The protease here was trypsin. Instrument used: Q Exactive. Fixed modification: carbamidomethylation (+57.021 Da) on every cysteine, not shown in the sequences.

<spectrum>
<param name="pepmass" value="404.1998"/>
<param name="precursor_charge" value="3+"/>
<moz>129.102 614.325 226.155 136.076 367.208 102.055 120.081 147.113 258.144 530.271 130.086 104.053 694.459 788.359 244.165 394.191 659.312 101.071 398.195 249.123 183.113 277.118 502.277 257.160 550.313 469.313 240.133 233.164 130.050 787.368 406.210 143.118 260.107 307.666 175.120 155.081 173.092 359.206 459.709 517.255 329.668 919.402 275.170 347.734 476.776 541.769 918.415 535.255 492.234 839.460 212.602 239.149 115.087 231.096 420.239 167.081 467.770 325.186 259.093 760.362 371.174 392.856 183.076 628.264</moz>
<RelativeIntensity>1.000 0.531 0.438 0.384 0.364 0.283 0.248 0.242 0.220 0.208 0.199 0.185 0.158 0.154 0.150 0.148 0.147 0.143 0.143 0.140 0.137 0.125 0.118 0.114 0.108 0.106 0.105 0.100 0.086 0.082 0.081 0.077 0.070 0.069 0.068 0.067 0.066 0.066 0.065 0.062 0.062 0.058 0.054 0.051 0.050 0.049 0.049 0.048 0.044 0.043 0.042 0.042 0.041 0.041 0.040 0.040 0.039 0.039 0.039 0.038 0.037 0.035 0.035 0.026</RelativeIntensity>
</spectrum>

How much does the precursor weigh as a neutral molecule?
1209.578 Da, the result of (m/z minus 1.00728) times 3.

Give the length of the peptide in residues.
A total of 9 residues.

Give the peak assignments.
y1 +K = 147.113, y2 +Q = 275.170, y3 +M = 406.210, y4 +E = 535.255, y7^2 +RYE = 492.234, y8^2 +V = 541.769, y1-H2O = 129.102, y1-NH3 = 130.086, y2-H2O = 257.160, y2-NH3 = 258.144, b3-NH3 = 367.208, b4-NH3 = 530.271, b5-NH3 = 659.312, b5-H2O^2 = 329.668, b6-H2O = 787.368, b6-NH3 = 788.359, b6-H2O^2 = 394.191, b7-H2O = 918.415, b7-NH3 = 919.402, b7-H2O^2 = 459.709, a1 = 101.071, parent-H2O^3 = 398.195, immonium E = 102.055, immonium M = 104.053, immonium Y = 136.076

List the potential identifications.
QVRYEEMQK
Probability correct: 0.99

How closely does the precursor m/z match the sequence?
Since the calculated m/z is 404.2010, the error works out to -3.0 ppm.